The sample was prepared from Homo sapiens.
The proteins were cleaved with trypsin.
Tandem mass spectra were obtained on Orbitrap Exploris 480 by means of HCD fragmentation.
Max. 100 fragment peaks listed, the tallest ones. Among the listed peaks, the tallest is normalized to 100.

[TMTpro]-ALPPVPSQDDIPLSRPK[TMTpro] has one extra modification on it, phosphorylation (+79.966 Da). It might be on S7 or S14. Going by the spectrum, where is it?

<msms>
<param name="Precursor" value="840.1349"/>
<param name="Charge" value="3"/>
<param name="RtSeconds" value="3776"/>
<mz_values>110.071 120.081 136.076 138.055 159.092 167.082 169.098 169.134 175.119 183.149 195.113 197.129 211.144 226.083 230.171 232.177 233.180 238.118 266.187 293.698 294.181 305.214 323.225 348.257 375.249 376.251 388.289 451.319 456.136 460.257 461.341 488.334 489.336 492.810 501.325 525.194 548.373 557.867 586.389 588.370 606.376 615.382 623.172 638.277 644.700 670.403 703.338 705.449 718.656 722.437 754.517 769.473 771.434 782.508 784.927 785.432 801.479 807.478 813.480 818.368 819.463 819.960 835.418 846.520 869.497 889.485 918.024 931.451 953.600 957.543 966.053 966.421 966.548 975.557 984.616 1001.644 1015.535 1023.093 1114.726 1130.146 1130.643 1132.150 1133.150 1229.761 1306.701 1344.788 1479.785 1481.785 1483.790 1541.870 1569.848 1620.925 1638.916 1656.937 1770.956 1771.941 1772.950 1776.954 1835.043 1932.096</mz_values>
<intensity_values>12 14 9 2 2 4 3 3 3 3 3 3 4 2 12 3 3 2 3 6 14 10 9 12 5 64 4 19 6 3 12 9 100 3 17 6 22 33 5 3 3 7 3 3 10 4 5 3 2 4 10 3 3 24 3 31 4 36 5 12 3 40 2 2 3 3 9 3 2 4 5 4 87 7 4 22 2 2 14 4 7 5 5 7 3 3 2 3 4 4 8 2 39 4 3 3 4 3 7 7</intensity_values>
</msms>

With the modification at S7, the peptide reads [TMTpro]-ALPPVPS[Phospho]QDDIPLSRPK[TMTpro]. Compatible with y6++ at 501.325, y7++ at 557.867 and y6 at 1001.644: S7. Not compatible: S14.

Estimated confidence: almost certain, 99%
Fragment ions:
- 169.134: PV-CO internal
- 183.149: LP-CO internal
- 195.113: PP internal
- 197.129: PV internal
- 211.144: LP internal
- 294.181: PPV internal
- 305.214: intact tag
- 348.257: a1
- 376.251: b1
- 451.319: y1
- 461.341: a2
- 489.336: b2
- 492.810: y6-NH3++
- 501.325: y6++
- 548.373: y2
- 557.867: y7++
- 586.389: b3
- 606.376: y8-H2O++
- 615.382: y8++
- 623.172: PS[Phospho]QDD internal
- 754.517: a5
- 771.434: y11-H3PO4++
- 782.508: b5
- 807.478: p-H3PO4+++
- 819.960: y12-H3PO4++
- 869.497: y13-H3PO4++
- 918.024: y14-H3PO4++
- 966.548: y15-H3PO4++
- 984.616: y6-NH3
- 1001.644: y6
- 1015.535: y15++
- 1023.093: y16-H3PO4++
- 1114.726: y7
- 1229.761: y8
- 1306.701: b10-H3PO4
- 1344.788: y9
- 1541.870: y11-H3PO4
- 1638.916: y12-H3PO4
- 1835.043: y14-H3PO4
- 1932.096: y15-H3PO4